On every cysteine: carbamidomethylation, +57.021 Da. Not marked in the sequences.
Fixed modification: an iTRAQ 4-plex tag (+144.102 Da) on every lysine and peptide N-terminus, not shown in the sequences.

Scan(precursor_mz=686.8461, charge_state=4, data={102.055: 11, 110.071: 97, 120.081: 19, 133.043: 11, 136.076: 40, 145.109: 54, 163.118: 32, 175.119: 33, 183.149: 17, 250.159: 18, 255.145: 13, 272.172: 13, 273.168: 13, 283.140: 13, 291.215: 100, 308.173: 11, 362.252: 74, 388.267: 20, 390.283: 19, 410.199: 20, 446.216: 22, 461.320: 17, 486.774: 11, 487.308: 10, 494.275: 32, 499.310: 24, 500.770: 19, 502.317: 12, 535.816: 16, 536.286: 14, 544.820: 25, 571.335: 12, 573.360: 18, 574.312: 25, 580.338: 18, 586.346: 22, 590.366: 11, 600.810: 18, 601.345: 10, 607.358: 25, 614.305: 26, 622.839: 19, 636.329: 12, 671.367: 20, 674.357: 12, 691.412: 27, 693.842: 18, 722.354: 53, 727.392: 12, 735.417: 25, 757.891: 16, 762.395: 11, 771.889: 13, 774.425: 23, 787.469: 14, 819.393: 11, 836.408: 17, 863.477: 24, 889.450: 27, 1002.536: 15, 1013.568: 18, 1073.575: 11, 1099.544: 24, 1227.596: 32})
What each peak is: 291.215 [y1], 362.252 [y2], 499.310 [y3], 250.159 [y3^2], 586.346 [y4], 774.425 [y6], 889.450 [y7], 1002.536 [y8], 1073.575 [y9], 308.173 [b1], 494.275 [b3], 607.358 [b4], 735.417 [b5], 863.477 [b6], 500.770 [b7^2], 536.286 [b8^2], 600.810 [b9^2], 636.329 [b10^2], 693.842 [b11^2], 722.354 [b12^2], 771.889 [b13^2], 836.408 [b14^2], 1227.596 [b22^2], 102.055 [imm(E)], 110.071 [imm(H)], 136.076 [imm(Y)], 145.109 [cleaved tag]
Leading candidate: YSVLQQHAEADGVEALDSTSHAK [99%]
PTMs: only the fixed ones; Formula: C112[13C]6H186N32[15N]2O41; Mass error: -3.8 ppm; Matched intensity: 56%; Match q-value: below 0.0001; Protein's organism: Mus musculus; Neutral mass: 2743.355 Da; Stretches of unproven order: S2-V3, S18-T19

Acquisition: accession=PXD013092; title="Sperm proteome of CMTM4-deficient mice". The biological material was derived from Mus musculus. The protease here was trypsin. Acquisition instrument: Q Exactive.